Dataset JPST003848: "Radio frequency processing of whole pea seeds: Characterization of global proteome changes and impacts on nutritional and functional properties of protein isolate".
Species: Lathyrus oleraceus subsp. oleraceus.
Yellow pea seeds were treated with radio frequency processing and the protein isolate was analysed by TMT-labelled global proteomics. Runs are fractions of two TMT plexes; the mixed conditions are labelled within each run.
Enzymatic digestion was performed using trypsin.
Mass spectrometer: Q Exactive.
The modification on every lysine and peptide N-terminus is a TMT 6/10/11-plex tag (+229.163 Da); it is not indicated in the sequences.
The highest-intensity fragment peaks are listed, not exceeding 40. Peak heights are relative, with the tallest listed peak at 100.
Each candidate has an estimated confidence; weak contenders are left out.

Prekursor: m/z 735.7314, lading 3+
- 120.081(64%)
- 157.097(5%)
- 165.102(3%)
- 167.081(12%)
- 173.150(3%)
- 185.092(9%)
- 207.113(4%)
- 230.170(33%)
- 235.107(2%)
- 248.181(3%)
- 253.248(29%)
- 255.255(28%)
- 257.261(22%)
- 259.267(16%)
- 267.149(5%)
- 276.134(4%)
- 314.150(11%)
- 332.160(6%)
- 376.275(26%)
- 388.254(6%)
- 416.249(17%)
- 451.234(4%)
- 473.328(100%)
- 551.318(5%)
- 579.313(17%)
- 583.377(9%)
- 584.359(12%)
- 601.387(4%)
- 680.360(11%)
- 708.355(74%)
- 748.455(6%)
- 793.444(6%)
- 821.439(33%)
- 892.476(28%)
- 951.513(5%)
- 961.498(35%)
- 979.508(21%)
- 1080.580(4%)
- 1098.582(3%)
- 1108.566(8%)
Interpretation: WYEIASFPSFFQPK
Chance of being right: 0.99
Elemental formula: C104[13C]8H155N19[15N]2O25 | Monoisotopic mass: 2204.1712 Da | Mass error: +0.5 ppm | Intensity explained: 83% | Order taken from the database: F7-F10
Labelled peaks: imm F (120.081) | internal-PS-CO (157.097) | internal-PS-H2O (167.081) | internal-PS (185.092) | internal-SF-CO (207.113) | whole tag (230.170) | internal-SF (235.107) | internal-FQ (276.134) | internal-SFP-H2O (314.150) | internal-SFP (332.160) | y1+ (376.275) | a1+ (388.254) | b1+ (416.249) | y2+ (473.328) | a2+ (551.318) | b2+ (579.313) | y3-H2O+ (583.377) | y3-NH3+ (584.359) | y3+ (601.387) | a3+ (680.360) | b3+ (708.355) | y4+ (748.455) | a4+ (793.444) | b4+ (821.439) | b5+ (892.476) | a6+ (951.513) | b6-H2O+ (961.498) | b6+ (979.508) | b7-H2O+ (1108.566)